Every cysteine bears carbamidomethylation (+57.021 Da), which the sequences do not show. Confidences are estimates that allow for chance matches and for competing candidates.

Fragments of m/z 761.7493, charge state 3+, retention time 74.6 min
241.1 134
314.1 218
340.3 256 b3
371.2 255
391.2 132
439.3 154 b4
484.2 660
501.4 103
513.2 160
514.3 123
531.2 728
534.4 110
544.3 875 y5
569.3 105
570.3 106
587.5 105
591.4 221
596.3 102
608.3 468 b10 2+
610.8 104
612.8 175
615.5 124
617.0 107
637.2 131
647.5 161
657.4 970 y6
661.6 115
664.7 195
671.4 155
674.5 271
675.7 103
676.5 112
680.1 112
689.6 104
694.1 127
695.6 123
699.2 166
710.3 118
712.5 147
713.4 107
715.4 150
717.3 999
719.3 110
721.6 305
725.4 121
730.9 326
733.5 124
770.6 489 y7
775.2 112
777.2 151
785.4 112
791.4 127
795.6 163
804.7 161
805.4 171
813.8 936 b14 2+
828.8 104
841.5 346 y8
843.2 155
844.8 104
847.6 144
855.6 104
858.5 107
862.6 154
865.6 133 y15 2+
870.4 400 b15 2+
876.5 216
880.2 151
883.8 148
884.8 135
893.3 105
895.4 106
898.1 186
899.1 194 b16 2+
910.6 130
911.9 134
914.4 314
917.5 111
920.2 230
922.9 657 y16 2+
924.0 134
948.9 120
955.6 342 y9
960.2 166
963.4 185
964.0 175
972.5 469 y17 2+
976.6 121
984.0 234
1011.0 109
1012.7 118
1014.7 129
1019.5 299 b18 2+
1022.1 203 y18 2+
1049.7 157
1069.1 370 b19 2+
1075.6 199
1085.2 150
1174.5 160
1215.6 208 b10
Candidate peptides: {"(+27.99)-LVVVDCESERLNAILGQIVK": "moderate"}
Measured neutral mass: 2282.226 Da

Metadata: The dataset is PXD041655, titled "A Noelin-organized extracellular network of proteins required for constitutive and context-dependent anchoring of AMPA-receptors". The study's record names Mus musculus and Rattus norvegicus. Experimental condition: method: Orbitrap Elite, nanoLC-MS/MS, CID top-10, positive; genotype: wild type; treatment: affinity purification with anti-GluA1-4 antibody mix. Proteins were proteolysed with trypsin. Tandem mass spectra were obtained by CID. MS2 resolution: low (0.5 m/z tolerance).